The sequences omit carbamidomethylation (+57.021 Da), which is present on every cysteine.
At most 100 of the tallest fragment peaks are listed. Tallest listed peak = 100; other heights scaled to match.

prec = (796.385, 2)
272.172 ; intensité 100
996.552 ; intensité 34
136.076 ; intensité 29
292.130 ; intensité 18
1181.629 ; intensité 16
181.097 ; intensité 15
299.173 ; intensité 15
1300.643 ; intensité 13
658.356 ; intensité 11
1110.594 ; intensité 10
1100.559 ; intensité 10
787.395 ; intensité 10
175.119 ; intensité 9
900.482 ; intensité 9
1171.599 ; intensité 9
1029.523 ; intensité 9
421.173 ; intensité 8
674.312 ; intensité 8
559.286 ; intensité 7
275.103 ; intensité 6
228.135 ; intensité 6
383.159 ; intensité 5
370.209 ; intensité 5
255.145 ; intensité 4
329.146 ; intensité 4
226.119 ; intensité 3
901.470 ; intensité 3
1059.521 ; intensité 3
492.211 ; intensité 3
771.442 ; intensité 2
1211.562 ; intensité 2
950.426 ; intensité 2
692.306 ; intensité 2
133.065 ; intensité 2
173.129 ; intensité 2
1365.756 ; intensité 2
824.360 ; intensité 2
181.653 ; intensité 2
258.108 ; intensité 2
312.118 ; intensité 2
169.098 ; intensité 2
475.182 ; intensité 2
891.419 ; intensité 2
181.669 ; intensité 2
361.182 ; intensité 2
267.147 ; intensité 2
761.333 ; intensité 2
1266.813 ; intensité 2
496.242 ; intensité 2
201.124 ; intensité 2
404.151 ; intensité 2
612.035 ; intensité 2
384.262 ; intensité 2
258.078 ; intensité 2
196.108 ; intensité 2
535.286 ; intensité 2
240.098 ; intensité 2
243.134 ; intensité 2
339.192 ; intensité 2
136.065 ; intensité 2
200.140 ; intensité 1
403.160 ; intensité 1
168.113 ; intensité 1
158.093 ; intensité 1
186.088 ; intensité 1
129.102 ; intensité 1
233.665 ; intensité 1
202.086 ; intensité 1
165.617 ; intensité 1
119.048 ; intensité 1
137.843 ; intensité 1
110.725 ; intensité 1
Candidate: YQEAAELLDATDPR
Certainty: confident
Competing matches: none found
Elemental formula: C68H106N18O26
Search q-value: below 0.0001
From protein: ESX-5 secretion system protein EccA5 (eccA5, P9WPI1)
Position in protein: 128-141
Protein's organism: Mycobacterium tuberculosis
Observed mass: 1590.755 Da
Residues whose order the peaks leave open: Y1-Q2, A10-D12
Fragment ions: y1 175.12; y2 272.17; y5 559.29; y6 674.31; y7 787.40; y8 900.48; y9 1029.52; y10 1100.56; y11 1171.60; y12 1300.64; b2 292.13; b3 421.17; b4 492.21; y1-NH3 158.09; y2-NH3 255.15; b2-NH3 275.10; b3-H2O 403.16; b3-NH3 404.15; b4-NH3 475.18; internal QE-H2O 240.10; internal EL 243.13; internal QE 258.11; internal QEA 329.15; Imm-Y 136.08

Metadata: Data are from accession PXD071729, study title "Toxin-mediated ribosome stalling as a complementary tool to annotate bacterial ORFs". The biological source of the sample is Mycobacterium tuberculosis H37Rv. For digestion, trypsin was used. Acquisition was done on Orbitrap Eclipse.